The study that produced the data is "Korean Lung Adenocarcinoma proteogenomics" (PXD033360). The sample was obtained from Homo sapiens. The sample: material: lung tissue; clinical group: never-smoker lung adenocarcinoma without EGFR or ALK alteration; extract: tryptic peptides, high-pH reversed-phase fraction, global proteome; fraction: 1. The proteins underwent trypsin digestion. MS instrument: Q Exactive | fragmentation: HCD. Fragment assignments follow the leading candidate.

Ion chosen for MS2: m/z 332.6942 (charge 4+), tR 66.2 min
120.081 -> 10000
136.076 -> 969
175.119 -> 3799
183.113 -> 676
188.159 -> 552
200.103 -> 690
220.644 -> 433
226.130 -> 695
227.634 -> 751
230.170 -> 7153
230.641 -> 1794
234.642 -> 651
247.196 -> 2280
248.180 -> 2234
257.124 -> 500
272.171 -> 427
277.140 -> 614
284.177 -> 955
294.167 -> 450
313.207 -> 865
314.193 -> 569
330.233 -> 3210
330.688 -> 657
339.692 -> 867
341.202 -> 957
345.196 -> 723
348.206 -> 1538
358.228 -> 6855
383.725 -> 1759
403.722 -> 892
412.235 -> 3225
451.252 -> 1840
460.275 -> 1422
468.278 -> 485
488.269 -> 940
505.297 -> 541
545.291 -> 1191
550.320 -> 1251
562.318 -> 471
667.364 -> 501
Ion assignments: y1 +R (175.119), y3 +HR (468.278), y3^2 (234.642), y4^2 +V (284.177), y5^2 +Q (348.206), y6^2 +A (383.725), y7^2 +G (412.235), b1 +(+229.16)-Q (358.228), b2 +F (505.297), b3 +G (562.318), y2-18 (313.207), y2-17 (314.193), y3-17 (451.252), y3-17^2 (226.130), y4-17 (550.320), y5-17^2 (339.692), y7-17^2 (403.722), b2-17 (488.269), b3-17 (545.291), a1 (330.233), int AQ (200.103), int GAQ (257.124), int HR (294.167), imm. F (120.081), whole tag (230.170)
ID: (+229.16)-QFGAQVHRR - 99%
PTMs: a TMT 6/10/11-plex tag on the N-terminus | Elemental formula: C55[13C]4H95N20[15N]O14 | Mass error: +0.4 ppm | Matched intensity: 77% | Backbone bonds with an ion: 7 of 8 | Protein: N-acylneuraminate cytidylyltransferase (CMAS, Q8NFW8) | Organism: Homo sapiens